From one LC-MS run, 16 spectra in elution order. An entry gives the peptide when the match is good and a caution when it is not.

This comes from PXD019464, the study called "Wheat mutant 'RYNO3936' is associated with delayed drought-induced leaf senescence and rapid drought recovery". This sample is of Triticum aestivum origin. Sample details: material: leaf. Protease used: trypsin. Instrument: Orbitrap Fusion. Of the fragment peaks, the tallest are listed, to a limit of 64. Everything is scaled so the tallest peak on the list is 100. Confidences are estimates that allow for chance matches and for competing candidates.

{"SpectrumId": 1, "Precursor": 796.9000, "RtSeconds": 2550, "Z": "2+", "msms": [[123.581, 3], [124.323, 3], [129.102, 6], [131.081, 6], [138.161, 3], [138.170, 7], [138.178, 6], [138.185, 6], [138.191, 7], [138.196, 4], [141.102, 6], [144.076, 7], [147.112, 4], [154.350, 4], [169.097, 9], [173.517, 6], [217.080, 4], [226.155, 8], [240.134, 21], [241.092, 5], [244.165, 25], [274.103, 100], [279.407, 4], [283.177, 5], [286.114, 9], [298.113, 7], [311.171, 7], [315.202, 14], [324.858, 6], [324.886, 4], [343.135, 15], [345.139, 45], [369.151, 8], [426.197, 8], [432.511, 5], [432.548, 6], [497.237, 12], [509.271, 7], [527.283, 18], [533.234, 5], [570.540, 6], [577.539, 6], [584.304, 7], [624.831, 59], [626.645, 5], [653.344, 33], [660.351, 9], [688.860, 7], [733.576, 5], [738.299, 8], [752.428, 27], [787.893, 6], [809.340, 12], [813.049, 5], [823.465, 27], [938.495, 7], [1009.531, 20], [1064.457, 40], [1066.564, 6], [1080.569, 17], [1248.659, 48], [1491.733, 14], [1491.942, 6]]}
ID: [+57.0215]-TDAPAAADAPKPDAPK [moderate, 65%]; else TD[+57.0215]APAAADAPKPDAPK [very weak, 5%]
Explained peaks for the first candidate:
ion	m/z
y1	147.112
y2	244.165
y3	315.202
y5	527.283
y7	752.428
y8	823.465
y9	938.495
y10	1009.531
y11	1080.569
y13	1248.659
y13++	624.831
y14++	660.351
b2	274.103
b3	345.139
y1-H2O	129.102
y2-H2O	226.155
y5-H2O	509.271
a1	131.081
precursor-H2O++	787.893
internal AP-CO	141.102
internal AP	169.097
internal APA	240.134
internal APAA	311.171
internal PAAAD	426.197
internal PAAADA	497.237

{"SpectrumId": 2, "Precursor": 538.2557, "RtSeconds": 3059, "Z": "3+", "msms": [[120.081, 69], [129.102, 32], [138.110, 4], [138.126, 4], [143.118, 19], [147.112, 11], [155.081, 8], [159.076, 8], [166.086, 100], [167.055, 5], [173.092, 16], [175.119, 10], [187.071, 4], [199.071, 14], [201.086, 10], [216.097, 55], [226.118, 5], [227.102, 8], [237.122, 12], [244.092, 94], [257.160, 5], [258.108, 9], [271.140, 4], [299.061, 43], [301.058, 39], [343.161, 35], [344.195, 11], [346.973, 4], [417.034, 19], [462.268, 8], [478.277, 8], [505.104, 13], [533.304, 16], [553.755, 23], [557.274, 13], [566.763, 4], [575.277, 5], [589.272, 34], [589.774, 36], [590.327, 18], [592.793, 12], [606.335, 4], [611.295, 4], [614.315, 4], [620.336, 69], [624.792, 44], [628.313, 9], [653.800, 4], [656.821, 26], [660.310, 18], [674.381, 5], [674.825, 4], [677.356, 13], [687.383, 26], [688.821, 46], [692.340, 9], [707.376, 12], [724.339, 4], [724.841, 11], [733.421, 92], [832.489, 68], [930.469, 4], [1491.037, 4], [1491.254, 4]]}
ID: HKEHLGEM[+15.9949]GAAAAGAF [strong, 85%]
Matched intensity: 30%
Explained peaks:
ion	m/z
y1	166.086
y2	237.122
b10++	553.755
b11++	589.272
b12++	624.792
b13++	660.310
b14++	688.821
b15++	724.339
b5-NH3	628.313
internal GAAA	271.140
F immonium	120.081
b11++ isotope	589.774

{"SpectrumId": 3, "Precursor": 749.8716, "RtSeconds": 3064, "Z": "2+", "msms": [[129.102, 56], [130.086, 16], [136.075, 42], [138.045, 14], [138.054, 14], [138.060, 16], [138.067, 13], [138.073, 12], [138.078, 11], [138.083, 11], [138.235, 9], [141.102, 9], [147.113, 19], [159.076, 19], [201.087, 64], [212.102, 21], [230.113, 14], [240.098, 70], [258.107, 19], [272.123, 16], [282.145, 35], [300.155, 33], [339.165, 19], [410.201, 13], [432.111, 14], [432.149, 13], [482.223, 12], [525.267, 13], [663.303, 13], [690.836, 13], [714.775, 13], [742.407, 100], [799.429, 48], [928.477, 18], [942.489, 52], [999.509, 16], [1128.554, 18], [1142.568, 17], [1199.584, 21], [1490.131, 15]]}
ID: [+57.0215]-LGEDREGMFLFK [very weak, 20%]; else LGEDREGM[+57.0215]FLFK [very weak, 10%]; else TPTAEEIHQVM[+15.9949]AR [very weak, 5%]
Explained peaks for the first candidate:
ion	m/z
y1	147.113
y6	742.407
y9	1142.568
y1-H2O	129.102
y1-NH3	130.086
b3-H2O	339.165

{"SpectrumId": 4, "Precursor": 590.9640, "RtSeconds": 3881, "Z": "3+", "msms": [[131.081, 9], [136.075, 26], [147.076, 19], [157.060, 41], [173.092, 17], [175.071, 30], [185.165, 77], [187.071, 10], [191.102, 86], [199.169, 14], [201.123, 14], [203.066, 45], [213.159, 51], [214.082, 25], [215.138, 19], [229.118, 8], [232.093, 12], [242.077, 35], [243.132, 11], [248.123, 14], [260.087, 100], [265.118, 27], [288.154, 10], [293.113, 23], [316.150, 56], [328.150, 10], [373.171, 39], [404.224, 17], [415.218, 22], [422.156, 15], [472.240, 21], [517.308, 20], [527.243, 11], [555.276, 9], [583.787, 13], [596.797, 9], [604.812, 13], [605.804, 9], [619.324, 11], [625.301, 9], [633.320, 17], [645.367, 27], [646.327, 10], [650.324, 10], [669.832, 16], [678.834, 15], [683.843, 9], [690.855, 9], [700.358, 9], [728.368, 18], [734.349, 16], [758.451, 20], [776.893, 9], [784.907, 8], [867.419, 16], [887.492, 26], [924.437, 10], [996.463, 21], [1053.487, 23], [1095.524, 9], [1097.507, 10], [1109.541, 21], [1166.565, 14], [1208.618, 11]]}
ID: unidentified

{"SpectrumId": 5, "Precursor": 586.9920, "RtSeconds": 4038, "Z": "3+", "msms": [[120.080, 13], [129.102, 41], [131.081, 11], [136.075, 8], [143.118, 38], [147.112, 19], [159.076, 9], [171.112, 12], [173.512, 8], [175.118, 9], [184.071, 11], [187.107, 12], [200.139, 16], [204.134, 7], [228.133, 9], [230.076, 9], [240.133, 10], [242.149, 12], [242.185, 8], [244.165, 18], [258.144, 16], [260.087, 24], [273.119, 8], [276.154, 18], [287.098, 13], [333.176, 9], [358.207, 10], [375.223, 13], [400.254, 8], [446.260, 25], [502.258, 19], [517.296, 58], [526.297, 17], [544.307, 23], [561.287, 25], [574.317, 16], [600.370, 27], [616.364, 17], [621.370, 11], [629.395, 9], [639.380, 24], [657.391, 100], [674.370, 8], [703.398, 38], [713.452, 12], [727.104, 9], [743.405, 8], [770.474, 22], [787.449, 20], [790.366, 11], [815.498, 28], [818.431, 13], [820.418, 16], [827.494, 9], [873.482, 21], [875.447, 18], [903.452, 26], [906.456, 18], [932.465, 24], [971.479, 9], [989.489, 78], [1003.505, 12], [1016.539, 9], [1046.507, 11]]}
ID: [+57.0215]-KGVTTIIGGGDSVAAVEK [moderate, 70%]
Explained peaks:
ion	m/z
y1	147.112
y2	276.154
y3	375.223
y4	446.260
y5	517.296
y6	616.364
y7	703.398
y8	818.431
y9	875.447
y10	932.465
y11	989.489
b5	544.307
b6	657.391
b7	770.474
b8	827.494
y1-H2O	129.102
y2-H2O	258.144
y11-H2O	971.479
b5-H2O	526.297
b6-H2O	639.380
a6	629.395
internal IG-CO	143.118
internal IG	171.112
internal SV	187.107
internal IGG	228.133
internal GGD	230.076
internal VAA	242.149
internal GDS	260.087
internal GGGD	287.098

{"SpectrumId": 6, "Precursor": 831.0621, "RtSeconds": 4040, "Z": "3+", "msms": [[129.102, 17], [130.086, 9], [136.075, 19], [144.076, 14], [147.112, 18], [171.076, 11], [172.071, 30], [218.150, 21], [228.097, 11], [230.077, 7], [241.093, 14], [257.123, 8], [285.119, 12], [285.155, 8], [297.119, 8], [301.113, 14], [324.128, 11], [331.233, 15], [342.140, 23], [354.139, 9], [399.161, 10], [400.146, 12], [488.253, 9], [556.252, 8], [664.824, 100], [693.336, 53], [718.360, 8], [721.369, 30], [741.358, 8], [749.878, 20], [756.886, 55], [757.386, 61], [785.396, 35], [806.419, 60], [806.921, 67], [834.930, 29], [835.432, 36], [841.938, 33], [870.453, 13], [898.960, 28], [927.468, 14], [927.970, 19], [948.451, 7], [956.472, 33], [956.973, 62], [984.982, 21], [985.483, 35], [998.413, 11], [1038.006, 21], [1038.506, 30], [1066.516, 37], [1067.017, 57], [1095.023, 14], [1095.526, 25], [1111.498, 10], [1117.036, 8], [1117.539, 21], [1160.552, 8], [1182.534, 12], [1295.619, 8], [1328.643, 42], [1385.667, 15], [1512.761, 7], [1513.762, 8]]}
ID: [+57.0215]-GGSTGYDNAVALPAGGRGDEEELAK [moderate, 65%]
Explained peaks:
ion	m/z
y1	147.112
y2	218.150
y3	331.233
y6	718.360
y11	1160.552
y13	1328.643
y13++	664.824
y14++	721.369
y15	1512.761
y15++	756.886
y16++	806.419
y17++	841.938
y18++	898.960
y19++	956.472
y20++	1038.006
y21++	1066.516
y22++	1117.036
b2	172.071
y1-H2O	129.102
y1-NH3	130.086
b3-H2O	241.093
b4-H2O	342.140
b5-H2O	399.161
a2	144.076
internal DN	230.077
internal NAV	285.155
internal DNA	301.113
Y immonium	136.075
y15++ isotope	757.386
y16++ isotope	806.921
y19++ isotope	956.973
y20++ isotope	1038.506
y21++ isotope	1067.017
y15 isotope	1513.762

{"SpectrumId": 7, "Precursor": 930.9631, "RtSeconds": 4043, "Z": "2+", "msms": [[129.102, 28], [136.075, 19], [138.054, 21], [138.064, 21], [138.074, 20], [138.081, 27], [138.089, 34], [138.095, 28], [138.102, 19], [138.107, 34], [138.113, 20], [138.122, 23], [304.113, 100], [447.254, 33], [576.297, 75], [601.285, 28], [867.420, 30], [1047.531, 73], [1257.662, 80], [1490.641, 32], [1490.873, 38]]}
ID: TSDVNSPISGEVVEVNSK [strong, 90%]
Matched intensity: 50%
Explained peaks:
ion	m/z
y4	447.254
y5	576.297
y10	1047.531
y12	1257.662
b3	304.113
y1-H2O	129.102

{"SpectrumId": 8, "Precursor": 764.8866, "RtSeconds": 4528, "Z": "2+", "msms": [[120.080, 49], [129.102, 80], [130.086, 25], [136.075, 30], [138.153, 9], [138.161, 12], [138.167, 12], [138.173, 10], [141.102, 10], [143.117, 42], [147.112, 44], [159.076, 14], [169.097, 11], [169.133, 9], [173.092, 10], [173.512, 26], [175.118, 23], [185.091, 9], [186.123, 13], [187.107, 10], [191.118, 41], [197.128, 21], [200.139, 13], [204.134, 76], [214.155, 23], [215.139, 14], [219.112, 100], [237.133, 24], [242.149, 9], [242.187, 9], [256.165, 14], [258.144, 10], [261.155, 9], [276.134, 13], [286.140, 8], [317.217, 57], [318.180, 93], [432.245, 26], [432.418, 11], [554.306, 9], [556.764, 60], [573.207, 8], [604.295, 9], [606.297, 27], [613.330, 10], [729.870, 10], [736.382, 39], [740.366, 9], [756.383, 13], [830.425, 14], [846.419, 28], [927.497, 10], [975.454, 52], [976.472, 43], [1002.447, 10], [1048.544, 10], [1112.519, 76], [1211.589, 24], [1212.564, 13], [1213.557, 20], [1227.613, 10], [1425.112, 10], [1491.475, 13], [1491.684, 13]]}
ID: AFVVHELED[+57.0215]DLGK [moderate, 65%]; else AFVVHELE[+57.0215]DDLGK [very weak, 5%]
Explained peaks for the first candidate:
ion	m/z
y1	147.112
y2	204.134
y3	317.217
y4	432.245
y5	604.295
y7	846.419
y8	975.454
y9	1112.519
y9++	556.764
y10	1211.589
y10++	606.297
b2	219.112
b3	318.180
b5	554.306
y1-H2O	129.102
y1-NH3	130.086
y2-H2O	186.123
y2-NH3	187.107
a2	191.118
internal VH	237.133
internal DLG	286.140
F immonium	120.080

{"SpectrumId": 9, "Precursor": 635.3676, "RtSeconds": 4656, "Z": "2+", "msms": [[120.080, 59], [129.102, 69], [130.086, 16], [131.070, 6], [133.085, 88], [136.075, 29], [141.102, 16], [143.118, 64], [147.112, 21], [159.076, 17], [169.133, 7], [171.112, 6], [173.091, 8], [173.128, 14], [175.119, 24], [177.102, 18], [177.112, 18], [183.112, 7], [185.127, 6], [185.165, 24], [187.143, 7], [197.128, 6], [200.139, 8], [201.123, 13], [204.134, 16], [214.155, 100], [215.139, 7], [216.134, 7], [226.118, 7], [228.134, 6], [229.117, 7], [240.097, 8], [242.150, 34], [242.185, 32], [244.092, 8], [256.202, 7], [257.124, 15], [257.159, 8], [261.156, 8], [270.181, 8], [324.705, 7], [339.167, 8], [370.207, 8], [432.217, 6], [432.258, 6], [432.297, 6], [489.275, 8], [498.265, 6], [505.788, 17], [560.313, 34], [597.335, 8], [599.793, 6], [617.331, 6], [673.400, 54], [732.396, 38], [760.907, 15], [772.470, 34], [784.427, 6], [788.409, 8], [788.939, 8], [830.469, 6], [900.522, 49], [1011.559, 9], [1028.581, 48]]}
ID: [+57.0215]-ALQQVLANSLR [moderate, 65%]
Explained peaks:
ion	m/z
y1	175.119
y4	489.275
y5	560.313
y6	673.400
y7	772.470
y8	900.522
y9	1028.581
b2	242.150
b3	370.207
b4	498.265
b5	597.335
y9-NH3	1011.559
y9-H2O++	505.788
a2	214.155

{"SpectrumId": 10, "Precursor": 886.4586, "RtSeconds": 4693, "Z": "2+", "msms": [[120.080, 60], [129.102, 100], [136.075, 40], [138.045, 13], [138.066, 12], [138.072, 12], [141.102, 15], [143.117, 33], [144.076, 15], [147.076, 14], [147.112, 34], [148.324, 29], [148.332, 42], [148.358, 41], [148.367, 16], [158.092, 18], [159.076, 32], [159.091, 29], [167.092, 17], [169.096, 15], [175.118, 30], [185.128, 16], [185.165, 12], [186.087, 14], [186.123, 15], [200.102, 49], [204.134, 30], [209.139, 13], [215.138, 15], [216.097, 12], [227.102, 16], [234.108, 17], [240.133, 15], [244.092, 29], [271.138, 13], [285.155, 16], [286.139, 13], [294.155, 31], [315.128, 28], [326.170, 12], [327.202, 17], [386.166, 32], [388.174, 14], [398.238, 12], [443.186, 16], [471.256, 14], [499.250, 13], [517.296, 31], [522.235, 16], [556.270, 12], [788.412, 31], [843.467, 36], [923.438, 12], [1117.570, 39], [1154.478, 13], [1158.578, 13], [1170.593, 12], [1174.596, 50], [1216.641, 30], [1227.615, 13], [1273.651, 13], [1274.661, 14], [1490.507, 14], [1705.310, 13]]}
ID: AAGADIVGSDD[+57.0215]LIEQIK [very weak, 35%]; else AAGADIVGSD[+57.0215]DLIEQIK [very weak, 30%]; else AAGAD[+57.0215]IVGSDDLIEQIK [very weak, 5%]
Explained peaks for the first candidate:
ion	m/z
y1	147.112
y4	517.296
y9	1117.570
y10	1174.596
y11	1273.651
b3	200.102
b4	271.138
b5	386.166
b6	499.250
y1-H2O	129.102
a6	471.256
y11 isotope	1274.661

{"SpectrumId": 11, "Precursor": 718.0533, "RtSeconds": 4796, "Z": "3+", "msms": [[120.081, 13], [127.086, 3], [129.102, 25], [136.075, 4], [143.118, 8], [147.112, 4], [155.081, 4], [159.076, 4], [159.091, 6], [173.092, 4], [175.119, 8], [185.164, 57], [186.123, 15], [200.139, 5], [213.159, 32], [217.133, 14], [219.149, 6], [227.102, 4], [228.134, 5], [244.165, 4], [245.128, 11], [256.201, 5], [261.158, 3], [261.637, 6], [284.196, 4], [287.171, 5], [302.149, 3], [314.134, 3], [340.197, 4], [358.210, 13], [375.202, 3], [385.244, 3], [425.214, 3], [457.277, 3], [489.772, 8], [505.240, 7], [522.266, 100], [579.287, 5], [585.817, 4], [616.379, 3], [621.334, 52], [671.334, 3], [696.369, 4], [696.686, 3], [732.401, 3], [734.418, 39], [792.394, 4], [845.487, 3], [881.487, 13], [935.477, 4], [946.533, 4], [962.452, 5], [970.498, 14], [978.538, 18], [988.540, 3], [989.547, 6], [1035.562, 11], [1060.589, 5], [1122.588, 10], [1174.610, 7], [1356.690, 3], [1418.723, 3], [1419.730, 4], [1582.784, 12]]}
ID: LVATGKPESFSGPFLVPSYR [very strong, 99%]
Matched intensity: 80%
Explained peaks:
ion	m/z
y1	175.119
y3	425.214
y4	522.266
y4++	261.637
y5	621.334
y6	734.418
y7	881.487
y8	978.538
y8++	489.772
y9	1035.562
y10	1122.588
y12	1356.690
y14	1582.784
y18++	970.498
b2	213.159
b3	284.196
b4	385.244
b12	1174.610
b14	1418.723
y4-NH3	505.240
a2	185.164
a3	256.201
internal GP-CO	127.086
internal GP	155.081
internal TG	159.076
internal AT	173.092
internal GK	186.123
internal PF-CO	217.133
internal PE	227.102
internal PF	245.128
internal FL	261.158
internal TGK	287.171
internal GPF	302.149
internal PES	314.134
internal PFL	358.210
internal PFLV	457.277
F immonium	120.081
Y immonium	136.075
b14 isotope	1419.730

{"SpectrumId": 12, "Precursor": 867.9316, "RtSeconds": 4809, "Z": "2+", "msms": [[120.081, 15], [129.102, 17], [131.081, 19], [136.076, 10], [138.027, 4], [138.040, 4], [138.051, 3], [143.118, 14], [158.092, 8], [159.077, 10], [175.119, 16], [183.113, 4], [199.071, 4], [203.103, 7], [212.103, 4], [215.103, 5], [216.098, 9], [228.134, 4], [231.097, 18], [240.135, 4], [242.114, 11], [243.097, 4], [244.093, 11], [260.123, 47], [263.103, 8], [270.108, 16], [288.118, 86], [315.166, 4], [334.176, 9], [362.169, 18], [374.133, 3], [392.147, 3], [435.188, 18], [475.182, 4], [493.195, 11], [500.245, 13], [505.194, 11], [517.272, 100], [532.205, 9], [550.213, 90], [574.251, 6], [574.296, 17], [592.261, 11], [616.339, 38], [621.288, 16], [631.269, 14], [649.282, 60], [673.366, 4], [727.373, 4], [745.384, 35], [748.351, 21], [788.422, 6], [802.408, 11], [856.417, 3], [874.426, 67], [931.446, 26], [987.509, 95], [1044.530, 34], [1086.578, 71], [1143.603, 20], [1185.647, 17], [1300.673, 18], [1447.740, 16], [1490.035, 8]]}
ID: [+57.0215]-TEFDVVIEEVPSSAR [strong, 85%]
Matched intensity: 76%
Explained peaks:
ion	m/z
y1	175.119
y5	517.272
y6	616.339
y7	745.384
y8	874.426
y9	987.509
y10	1086.578
y11	1185.647
y12	1300.673
y13	1447.740
b1	159.077
b2	288.118
b3	435.188
b4	550.213
b5	649.282
b6	748.351
y1-NH3	158.092
y5-NH3	500.245
y7-H2O	727.373
y8-H2O	856.417
b2-H2O	270.108
b4-H2O	532.205
b5-H2O	631.269
a1	131.081
a2	260.123
a5	621.288
internal DV	215.103
internal FD	263.103
internal FDV	362.169
internal EFD-H2O	374.133
internal EFD	392.147
F immonium	120.081

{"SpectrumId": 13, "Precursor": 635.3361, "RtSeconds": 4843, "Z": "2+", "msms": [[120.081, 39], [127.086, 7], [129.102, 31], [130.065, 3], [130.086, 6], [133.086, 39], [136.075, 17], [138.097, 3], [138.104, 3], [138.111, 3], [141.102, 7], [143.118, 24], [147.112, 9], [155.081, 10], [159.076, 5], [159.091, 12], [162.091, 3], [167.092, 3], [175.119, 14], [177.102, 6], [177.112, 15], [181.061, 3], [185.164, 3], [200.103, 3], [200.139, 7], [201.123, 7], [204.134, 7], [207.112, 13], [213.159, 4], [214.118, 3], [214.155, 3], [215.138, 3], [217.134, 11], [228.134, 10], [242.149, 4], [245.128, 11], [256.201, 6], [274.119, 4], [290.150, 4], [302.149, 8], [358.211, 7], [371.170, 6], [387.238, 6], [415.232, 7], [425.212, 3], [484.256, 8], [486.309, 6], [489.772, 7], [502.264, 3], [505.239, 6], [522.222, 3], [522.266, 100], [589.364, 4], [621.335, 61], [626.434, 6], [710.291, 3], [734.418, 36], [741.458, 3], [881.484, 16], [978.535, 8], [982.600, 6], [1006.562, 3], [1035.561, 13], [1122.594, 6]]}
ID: FSGPFLVPSYR [very strong, 99%]
Matched intensity: 60%
Explained peaks:
ion	m/z
y1	175.119
y3	425.212
y4	522.266
y5	621.335
y6	734.418
y7	881.484
y8	978.535
y8++	489.772
y9	1035.561
y10	1122.594
y4-NH3	505.239
b3-H2O	274.119
b4-H2O	371.170
a2	207.112
internal GP-CO	127.086
internal GP	155.081
internal LV-CO	185.164
internal LV	213.159
internal PF-CO	217.134
internal PF	245.128
internal GPF	302.149
internal PFL	358.211
internal GPFL	415.232
F immonium	120.081
Y immonium	136.075

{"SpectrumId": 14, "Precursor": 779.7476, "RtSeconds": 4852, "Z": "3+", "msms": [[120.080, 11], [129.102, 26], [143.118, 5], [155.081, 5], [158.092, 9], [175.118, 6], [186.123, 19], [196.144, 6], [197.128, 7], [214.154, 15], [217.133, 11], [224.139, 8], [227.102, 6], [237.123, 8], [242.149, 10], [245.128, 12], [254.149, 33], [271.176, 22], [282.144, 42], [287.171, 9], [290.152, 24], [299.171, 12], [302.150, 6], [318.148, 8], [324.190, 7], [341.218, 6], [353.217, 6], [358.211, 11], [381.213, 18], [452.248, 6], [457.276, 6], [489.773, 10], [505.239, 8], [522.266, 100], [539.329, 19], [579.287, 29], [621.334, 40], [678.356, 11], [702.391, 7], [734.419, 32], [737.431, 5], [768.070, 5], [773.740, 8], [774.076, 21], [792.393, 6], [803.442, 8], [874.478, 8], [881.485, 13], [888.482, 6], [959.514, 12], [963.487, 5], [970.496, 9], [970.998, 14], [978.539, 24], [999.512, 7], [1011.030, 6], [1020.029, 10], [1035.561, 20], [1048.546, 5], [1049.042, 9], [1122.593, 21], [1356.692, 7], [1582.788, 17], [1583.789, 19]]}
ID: QLVATGK[+57.0215]PESFSGPFLVPSYR [very weak, 30%]; else [+57.0215]-QLVATGKPESFSGPFLVPSYR [very weak, 25%]
Explained peaks for the first candidate:
ion	m/z
y1	175.118
y4	522.266
y5	621.334
y6	734.419
y7	881.485
y8	978.539
y8++	489.773
y9	1035.561
y10	1122.593
y12	1356.692
y14	1582.788
y17++	963.487
y19++	1048.546
b2	242.149
b3	341.218
y1-NH3	158.092
y4-NH3	505.239
b2-H2O	224.139
b3-NH3	324.190
b7-H2O	737.431
a2	214.154
precursor-H2O+++	773.740
precursor-NH3+++	774.076
internal GP	155.081
internal VP	197.128
internal PF-CO	217.133
internal PE	227.102
internal PF	245.128
internal GPF	302.150
internal PFL	358.211
F immonium	120.080
y19++ isotope	1049.042
y14 isotope	1583.789

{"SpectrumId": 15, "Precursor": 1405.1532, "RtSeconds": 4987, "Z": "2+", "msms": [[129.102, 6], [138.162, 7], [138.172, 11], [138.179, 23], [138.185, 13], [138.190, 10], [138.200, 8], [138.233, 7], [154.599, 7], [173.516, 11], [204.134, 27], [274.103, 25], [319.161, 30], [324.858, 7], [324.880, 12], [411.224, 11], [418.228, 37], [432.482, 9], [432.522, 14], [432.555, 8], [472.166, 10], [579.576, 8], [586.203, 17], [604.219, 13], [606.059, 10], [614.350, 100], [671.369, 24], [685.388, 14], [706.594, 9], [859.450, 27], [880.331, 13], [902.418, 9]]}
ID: [+57.0215]-TDSEGGFESDAVATANVLESSAPVVDGK [very weak, 30%]; else TD[+57.0215]SEGGFESDAVATANVLESSAPVVDGK [very weak, 5%]
Explained peaks for the first candidate:
ion	m/z
y2	204.134
y3	319.161
y4	418.228
y6	614.350
y7	685.388
y9	859.450
b2	274.103
b6	604.219
b8	880.331
y1-H2O	129.102
b4-H2O	472.166
b6-H2O	586.203
internal PVVD	411.224

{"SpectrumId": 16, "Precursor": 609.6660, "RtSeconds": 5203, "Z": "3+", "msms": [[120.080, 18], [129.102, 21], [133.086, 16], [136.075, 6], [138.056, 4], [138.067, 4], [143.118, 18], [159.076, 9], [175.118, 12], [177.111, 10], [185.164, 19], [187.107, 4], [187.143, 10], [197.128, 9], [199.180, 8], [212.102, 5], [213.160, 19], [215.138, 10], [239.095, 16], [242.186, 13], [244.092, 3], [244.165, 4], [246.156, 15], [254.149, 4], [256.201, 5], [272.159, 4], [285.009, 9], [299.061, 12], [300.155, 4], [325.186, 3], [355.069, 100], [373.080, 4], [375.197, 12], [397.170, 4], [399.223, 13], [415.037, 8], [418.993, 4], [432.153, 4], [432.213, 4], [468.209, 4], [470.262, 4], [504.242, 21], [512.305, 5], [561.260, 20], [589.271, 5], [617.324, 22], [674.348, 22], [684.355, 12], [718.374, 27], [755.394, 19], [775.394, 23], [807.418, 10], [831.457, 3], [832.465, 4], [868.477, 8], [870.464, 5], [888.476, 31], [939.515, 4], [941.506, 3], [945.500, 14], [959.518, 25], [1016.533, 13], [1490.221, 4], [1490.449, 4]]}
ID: VLE[+57.0215]LGDAIAGLTLEEAR [moderate, 65%]; else [+57.0215]-VLELGDAIAGLTLEEAR [very weak, 10%]
Explained peaks for the first candidate:
ion	m/z
y1	175.118
y2	246.156
y3	375.197
y4	504.242
y5	617.324
y6	718.374
y7	831.457
y8	888.476
y9	959.518
b2	213.160
b3	399.223
b4	512.305
b6	684.355
b7	755.394
b8	868.477
b9	939.515
y8-H2O	870.464
y9-H2O	941.506
a2	185.164
internal GDA	244.092
internal GLT-H2O	254.149
internal GLT	272.159
internal DAI	300.155
internal LE[+57.0215]LG	470.262